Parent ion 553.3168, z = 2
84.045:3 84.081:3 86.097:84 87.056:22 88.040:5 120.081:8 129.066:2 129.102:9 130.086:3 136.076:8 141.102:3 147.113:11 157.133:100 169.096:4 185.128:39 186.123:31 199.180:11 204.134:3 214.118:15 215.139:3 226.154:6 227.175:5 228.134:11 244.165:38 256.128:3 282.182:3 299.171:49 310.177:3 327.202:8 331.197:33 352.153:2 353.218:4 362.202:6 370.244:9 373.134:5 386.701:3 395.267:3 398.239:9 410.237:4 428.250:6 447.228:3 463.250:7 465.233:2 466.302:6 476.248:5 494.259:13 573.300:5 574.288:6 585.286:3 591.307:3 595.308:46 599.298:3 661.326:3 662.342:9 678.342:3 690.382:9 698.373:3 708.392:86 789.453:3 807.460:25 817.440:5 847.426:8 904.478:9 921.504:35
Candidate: ALNVLTYSPK
Reliability: almost certain
Mods: none; Mass error: +1.0 ppm; Bonds covered: 8 of 9; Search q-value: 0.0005; Observed mass: 1104.619 Da; Order taken from the database: A1-L2
Fragment assignments:
84.045 3 unknown
84.081 3 immonium K-NH3
86.097 84 immonium L/I
87.056 22 immonium N
88.040 5 unknown
120.081 8 unknown
129.066 2 unknown
129.102 9 y1-H2O
130.086 3 y1-NH3
136.076 8 immonium Y
141.102 3 unknown
147.113 11 y1
157.133 100 a2
169.096 4 unknown
185.128 39 b2
186.123 31 internal NV-CO
199.180 11 unknown
204.134 3 unknown
214.118 15 internal NV
215.139 3 internal LT
226.154 6 y2-H2O
227.175 5 unknown
228.134 11 internal LN
244.165 38 y2
256.128 3 unknown
282.182 3 unknown
299.171 49 b3
310.177 3 unknown
327.202 8 internal LNV
331.197 33 y3
352.153 2 internal TYS
353.218 4 unknown
362.202 6 unknown
370.244 9 a4
373.134 5 unknown
386.701 3 unknown
395.267 3 unknown
398.239 9 b4
410.237 4 unknown
428.250 6 internal NVLT
447.228 3 unknown
463.250 7 unknown
465.233 2 internal LTYS
466.302 6 unknown
476.248 5 y4-H2O
494.259 13 y4
573.300 5 unknown
574.288 6 unknown
585.286 3 unknown
591.307 3 unknown
595.308 46 y5
599.298 3 unknown
661.326 3 unknown
662.342 9 unknown
678.342 3 unknown
690.382 9 y6-H2O
698.373 3 unknown
708.392 86 y6
789.453 3 y7-H2O
807.460 25 y7
817.440 5 unknown
847.426 8 unknown
904.478 9 y8-NH3
921.504 35 y8

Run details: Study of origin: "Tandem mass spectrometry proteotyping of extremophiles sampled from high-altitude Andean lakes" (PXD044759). Experimental condition: organism: unclassified Chromatiaceae bacterium; strain: isolate SS13; material: cells. Protease used: trypsin. Spectra were acquired on Q Exactive HF.